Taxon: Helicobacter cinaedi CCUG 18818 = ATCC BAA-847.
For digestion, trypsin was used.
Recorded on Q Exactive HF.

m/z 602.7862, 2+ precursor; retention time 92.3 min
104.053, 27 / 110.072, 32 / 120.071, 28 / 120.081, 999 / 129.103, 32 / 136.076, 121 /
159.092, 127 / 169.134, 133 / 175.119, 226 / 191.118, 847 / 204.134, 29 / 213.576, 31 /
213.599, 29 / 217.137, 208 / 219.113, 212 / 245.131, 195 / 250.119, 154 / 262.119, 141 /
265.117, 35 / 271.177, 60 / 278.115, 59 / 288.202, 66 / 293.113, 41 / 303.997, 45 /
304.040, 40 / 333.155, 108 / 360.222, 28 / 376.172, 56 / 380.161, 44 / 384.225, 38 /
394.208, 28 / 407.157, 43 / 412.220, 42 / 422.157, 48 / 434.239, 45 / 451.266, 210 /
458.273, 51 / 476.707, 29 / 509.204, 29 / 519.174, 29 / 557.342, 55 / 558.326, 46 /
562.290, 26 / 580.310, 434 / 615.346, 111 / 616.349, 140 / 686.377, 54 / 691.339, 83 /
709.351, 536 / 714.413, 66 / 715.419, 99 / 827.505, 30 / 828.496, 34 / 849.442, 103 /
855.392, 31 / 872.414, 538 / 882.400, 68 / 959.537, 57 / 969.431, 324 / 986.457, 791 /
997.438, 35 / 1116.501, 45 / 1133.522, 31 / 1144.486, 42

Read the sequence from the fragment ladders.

The precursor, m/z 602.7862 with charge state 2+, has neutral mass 1203.558 Da.

y-ion ladder, read starting at the C-terminus, from H2O plus a proton (19.018):
y1 175.119: +156.101 = R
y2 288.202: +113.083 = L/I
y3 451.266: +163.064 = Y
y4 580.310: +129.044 = E
y5 709.351: +129.041 = E
y6 872.414: +163.063 = Y
y7 986.457: +114.043 = N
y8 1133.522: +147.065 = F
Last y -> MH+ (whole peptide): 71.04 = A

b series from the N-terminal end, starting value H+ (1.007):
b2 219.113: +218.106 = tentatively A + F, order unknown
b3 333.155: +114.042 = N

Sequence matched: AFNYEEYLR (theoretical mass 1203.556 Da). The masses do not tell L from I, so that choice is not read from the ladders.

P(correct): 99%
Fragment ions: 120.081 = imm. F, 136.076 = imm. Y, 175.119 = y1, 191.118 = a2, 219.113 = b2, 250.119 = internal NY-CO, 262.119 = internal FN, 265.117 = internal YE-CO, 271.177 = y2-NH3, 278.115 = internal NY, 288.202 = y2, 293.113 = internal YE, 333.155 = b3, 407.157 = internal NYE, 422.157 = internal YEE, 434.239 = y3-NH3, 451.266 = y3, 580.310 = y4, 691.339 = y5-H2O, 709.351 = y5, 855.392 = y6-NH3, 872.414 = y6, 969.431 = y7-NH3, 986.457 = y7, 1116.501 = y8-NH3, 1133.522 = y8